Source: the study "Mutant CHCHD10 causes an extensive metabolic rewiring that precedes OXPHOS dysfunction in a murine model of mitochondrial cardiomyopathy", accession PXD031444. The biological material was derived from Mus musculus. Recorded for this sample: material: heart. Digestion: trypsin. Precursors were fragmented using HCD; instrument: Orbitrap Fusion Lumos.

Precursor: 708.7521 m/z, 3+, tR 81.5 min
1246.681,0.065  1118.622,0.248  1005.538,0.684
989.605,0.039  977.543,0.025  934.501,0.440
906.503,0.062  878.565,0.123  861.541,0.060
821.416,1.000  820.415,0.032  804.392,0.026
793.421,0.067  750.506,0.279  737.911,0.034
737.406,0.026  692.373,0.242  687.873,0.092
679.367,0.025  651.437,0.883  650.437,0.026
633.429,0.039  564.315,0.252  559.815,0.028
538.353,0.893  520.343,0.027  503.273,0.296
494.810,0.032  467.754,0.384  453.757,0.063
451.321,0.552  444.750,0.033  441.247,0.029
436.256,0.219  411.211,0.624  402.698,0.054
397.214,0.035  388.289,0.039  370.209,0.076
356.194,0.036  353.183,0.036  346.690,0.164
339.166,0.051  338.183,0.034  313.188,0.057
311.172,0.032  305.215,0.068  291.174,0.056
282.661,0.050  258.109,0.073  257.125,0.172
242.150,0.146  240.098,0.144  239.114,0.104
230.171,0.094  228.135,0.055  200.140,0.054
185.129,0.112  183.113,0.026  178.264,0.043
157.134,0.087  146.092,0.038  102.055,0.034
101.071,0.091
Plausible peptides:
#1 (tmtpro)-MQQEIALQQVLSK(tmtpro) | 99%
Modifications: a TMTpro tag on the N-terminus and a TMTpro tag on K13; Calculated monoisotopic mass: 2123.2270 Da; Intensity explained: 75%; Bonds covered: 12 of 12; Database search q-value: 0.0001; From protein: Mitochondrial calcium uniporter regulator 1 (Mcur1, Q9CXD6); Protein positions: 192-204; Taxon: Mus musculus; Observed mass: 2123.234 Da; Order not shown by the fragments: none
Assignments:
* 101.071 = imm(Q)
* 102.055 = imm(E)
* 157.134 = int. IA-CO
* 185.129 = int. IA
* 200.140 = int. QV-CO
* 228.135 = int. QV
* 240.098 = int. QE-H2O
* 242.150 = int. LQ
* 257.125 = int. QQ
* 258.109 = int. QE
* 305.215 = tag ion
* 313.188 = int. ALQ
* 356.194 = int. QQV
* 370.209 = int. LQQ
* 436.256 = b1
* 441.247 = int. ALQQ
* 451.321 = y1
* 494.810 = y6-H2O^2
* 520.343 = y2-H2O
* 538.353 = y2
* 564.315 = b2
* 633.429 = y3-H2O
* 651.437 = y3
* 692.373 = b3
* 750.506 = y4
* 793.421 = a4
* 804.392 = b4-NH3
* 821.416 = b4
* 861.541 = y5-NH3
* 878.565 = y5
* 906.503 = a5
* 934.501 = b5
* 977.543 = a6
* 989.605 = y6-NH3
* 1005.538 = b6
* 1118.622 = b7
* 1246.681 = b8